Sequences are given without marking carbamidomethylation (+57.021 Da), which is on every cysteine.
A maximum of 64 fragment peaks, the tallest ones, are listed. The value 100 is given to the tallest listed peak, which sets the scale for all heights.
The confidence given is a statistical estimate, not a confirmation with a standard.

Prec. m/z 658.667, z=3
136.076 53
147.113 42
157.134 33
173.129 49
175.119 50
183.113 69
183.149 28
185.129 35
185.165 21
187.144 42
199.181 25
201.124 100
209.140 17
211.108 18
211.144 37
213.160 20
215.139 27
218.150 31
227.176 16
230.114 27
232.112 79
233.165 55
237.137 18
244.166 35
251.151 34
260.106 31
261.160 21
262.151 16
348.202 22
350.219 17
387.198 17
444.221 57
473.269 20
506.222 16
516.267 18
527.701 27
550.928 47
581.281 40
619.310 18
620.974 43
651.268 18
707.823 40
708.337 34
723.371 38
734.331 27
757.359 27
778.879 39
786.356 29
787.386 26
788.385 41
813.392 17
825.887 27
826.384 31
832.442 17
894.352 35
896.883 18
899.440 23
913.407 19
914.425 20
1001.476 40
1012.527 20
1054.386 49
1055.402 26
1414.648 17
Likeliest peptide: IPIHVLASETSNMHGPDR - 0.99
Modified residues: none; Chemical formula: C84H136N26O27S; Calculated mass: 1972.9789 Da; Intensity explained: 22%; Cleavages seen: 9 of 17; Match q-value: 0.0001; From protein: AP complex subunit beta (GL50803_0021423, A8B9U8); Residues: 987-1004; Species: Giardia intestinalis; Observed mass: 1972.979 Da
Peak identities: y(1)+ at 175.119; a(2)+ at 183.149; b(2)+ at 211.144; y(3)+ at 387.198; y(4)+ at 444.221; y(15)+++ at 550.928; y(5)+ at 581.281; y(17)+++ at 620.974; y(13)++ at 707.823; y(14)++ at 757.359; y(15)++ at 825.887; y(15)++ M+1 at 826.384; y(13)+ at 1414.648

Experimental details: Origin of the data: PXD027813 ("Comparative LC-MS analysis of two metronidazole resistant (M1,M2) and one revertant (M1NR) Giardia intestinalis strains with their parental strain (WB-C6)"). The sample was prepared from Giardia lamblia ATCC 50803. Experimental condition: material: trophozoite cells; medium: TYI-S-33; strain: WB-C6; genotype: parental, metronidazole sensitive. Protein cleavage by trypsin. Spectra were acquired by HCD fragmentation; the instrument was Q Exactive Plus.